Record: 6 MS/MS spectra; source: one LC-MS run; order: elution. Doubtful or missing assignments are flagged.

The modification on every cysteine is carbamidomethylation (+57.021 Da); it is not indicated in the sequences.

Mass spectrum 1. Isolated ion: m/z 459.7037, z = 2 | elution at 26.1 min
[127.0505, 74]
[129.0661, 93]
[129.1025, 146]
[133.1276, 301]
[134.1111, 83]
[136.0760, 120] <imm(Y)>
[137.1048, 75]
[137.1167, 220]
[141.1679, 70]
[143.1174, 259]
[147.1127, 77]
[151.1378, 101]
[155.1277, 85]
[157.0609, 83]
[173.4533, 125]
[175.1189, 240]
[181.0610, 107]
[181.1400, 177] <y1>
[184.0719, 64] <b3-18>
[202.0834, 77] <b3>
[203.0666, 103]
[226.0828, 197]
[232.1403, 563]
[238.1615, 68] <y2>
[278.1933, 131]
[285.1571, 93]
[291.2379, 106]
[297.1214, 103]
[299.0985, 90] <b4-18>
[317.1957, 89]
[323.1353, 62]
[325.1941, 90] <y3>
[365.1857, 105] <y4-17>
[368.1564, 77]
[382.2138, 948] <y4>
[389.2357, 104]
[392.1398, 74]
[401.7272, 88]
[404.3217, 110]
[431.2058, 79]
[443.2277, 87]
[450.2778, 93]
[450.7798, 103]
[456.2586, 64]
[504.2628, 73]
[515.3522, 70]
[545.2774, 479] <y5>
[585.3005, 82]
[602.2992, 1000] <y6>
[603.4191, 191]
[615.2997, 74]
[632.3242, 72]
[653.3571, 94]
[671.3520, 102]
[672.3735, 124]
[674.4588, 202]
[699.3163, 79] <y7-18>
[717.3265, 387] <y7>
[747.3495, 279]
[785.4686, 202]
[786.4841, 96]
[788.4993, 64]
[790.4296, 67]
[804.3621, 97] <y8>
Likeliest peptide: GGSDGYGSGR[Label:13C(6)]
Match confidence: high, 99%
Competing matches: none close
Chemical formula: C29[13C]6H53N13O16
Source protein: Heterogeneous nuclear ribonucleoproteins A2/B1 (HNRNPA2B1, P22626)
Position in protein: 229-238

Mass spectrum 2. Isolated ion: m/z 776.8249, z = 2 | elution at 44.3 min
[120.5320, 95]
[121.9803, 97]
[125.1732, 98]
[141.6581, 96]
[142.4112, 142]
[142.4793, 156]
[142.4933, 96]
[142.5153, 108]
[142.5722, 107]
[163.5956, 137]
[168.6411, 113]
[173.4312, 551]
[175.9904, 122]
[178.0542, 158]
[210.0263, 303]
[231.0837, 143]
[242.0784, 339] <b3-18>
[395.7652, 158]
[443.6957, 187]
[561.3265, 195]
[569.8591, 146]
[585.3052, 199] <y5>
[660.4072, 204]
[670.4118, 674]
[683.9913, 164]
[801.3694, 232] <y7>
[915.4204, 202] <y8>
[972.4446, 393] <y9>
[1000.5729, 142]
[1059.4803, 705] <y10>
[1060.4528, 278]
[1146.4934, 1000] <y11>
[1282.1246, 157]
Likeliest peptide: DSGFSSGNTDTSSER[Label:13C(6)]
Match confidence: fairly high, 90%
Competing matches: none close
Chemical formula: C53[13C]6H91N19O30
Source protein: Mitogen-activated protein kinase kinase kinase 20 (MAP3K20, Q9NYL2)
Position in protein: 656-670

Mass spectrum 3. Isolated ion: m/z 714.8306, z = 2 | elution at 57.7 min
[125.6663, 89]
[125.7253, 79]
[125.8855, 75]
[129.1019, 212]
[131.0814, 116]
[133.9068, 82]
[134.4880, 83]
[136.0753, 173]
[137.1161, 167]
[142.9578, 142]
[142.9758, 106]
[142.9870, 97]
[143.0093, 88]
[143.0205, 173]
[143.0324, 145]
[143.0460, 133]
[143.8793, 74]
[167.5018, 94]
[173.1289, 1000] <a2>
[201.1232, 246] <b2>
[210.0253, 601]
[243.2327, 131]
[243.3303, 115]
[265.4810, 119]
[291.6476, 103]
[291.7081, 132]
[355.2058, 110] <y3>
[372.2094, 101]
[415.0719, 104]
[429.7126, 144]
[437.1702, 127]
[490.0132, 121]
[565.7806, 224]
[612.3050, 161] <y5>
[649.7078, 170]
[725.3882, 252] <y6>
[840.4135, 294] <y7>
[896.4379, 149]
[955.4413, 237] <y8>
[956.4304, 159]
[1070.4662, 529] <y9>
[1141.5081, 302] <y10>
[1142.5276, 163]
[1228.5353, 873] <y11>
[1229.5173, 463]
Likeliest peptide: SISADDDLQESSR[Label:13C(6)]
Match confidence: high, 99%
Competing matches: none close
Chemical formula: C49[13C]6H91N17O27
Source protein: Negative elongation factor E (NELFE, P18615)
Position in protein: 113-125

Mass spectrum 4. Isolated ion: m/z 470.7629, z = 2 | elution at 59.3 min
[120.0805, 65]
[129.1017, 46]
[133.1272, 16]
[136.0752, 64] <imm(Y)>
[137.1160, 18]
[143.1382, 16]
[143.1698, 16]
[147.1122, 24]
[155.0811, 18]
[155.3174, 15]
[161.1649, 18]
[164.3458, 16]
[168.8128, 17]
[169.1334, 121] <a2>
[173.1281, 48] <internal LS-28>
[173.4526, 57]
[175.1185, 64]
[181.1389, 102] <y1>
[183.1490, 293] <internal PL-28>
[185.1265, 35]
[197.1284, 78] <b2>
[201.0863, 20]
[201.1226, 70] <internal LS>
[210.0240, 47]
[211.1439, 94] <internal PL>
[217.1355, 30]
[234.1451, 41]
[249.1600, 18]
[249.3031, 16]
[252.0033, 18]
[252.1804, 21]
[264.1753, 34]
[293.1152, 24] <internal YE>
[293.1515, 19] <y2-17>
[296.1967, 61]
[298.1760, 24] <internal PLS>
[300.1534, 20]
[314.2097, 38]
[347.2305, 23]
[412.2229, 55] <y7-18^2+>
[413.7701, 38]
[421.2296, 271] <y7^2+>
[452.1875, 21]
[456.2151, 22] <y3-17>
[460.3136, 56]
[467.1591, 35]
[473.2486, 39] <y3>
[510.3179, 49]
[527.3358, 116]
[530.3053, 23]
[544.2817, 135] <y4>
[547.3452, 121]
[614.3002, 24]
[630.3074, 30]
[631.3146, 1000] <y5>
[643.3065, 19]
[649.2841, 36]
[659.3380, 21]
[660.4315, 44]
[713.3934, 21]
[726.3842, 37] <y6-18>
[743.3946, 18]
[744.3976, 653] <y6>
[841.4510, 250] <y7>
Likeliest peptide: VPLSAYER[Label:13C(6)]
Match confidence: high, 99%
Competing matches: none close
Chemical formula: C36[13C]6H67N11O13
Source protein: Serine/arginine repetitive matrix protein 2 (SRRM2, Q9UQ35)
Position in protein: 2385-2392

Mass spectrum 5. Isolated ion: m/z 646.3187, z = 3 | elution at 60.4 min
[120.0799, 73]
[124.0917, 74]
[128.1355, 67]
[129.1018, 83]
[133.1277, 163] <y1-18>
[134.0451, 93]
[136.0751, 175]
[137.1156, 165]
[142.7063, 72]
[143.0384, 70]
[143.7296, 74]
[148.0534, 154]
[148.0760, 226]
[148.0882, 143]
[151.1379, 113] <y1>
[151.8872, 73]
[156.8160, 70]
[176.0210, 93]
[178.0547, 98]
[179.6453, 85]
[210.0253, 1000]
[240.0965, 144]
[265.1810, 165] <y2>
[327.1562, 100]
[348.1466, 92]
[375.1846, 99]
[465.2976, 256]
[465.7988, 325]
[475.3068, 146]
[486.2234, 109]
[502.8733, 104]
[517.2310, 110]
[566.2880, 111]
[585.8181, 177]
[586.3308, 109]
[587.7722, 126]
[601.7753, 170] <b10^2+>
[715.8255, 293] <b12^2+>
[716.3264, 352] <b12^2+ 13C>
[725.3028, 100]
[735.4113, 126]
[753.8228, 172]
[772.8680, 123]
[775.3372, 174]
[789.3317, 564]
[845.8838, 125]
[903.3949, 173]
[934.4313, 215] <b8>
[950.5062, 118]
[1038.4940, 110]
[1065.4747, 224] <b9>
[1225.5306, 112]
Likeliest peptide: VANDR[Label:13C(6)]DQEMHIDLENK[Label:2H(4)]
Match confidence: fairly high, 85%
Competing matches: none close
Chemical formula: C72[13C]6H123[2H]4N25O30S
Source protein: Pre-mRNA-splicing factor CWC22 homolog (CWC22, Q9HCG8)
Position in protein: 800-815

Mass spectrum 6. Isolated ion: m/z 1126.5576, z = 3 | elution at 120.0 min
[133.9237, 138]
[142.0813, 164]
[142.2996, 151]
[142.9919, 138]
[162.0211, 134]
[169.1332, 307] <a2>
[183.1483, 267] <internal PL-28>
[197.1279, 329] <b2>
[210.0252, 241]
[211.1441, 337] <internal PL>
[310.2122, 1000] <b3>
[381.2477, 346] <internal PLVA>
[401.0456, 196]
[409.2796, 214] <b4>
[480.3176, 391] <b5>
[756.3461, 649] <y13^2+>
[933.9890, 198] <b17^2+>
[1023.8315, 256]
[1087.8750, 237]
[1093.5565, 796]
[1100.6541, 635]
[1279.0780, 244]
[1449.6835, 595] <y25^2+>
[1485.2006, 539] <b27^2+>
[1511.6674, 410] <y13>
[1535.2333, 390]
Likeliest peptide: VPLVAPEDLR[Label:13C(6)]DDIIENAPTTHTEEYSGEEK[Label:2H(4)]
Match confidence: low, 60%
Competing matches: none close

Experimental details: Material from Homo sapiens was analysed. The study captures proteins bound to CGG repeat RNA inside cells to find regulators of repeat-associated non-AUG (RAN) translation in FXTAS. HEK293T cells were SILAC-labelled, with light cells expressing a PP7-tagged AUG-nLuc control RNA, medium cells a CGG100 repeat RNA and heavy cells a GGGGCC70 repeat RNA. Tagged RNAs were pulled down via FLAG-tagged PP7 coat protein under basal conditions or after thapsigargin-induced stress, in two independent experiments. Triplex SILAC HEK293T, PP7-tagged RNA baits captured with PCP-3xFLAG on M2 FLAG beads; on-bead DTT reduction and trypsin digestion; 50 cm PepMap C18 nano-LC, 180 min gradient; Orbitrap Fusion. The proteins had been digested by trypsin. Acquired on Orbitrap Fusion with HCD.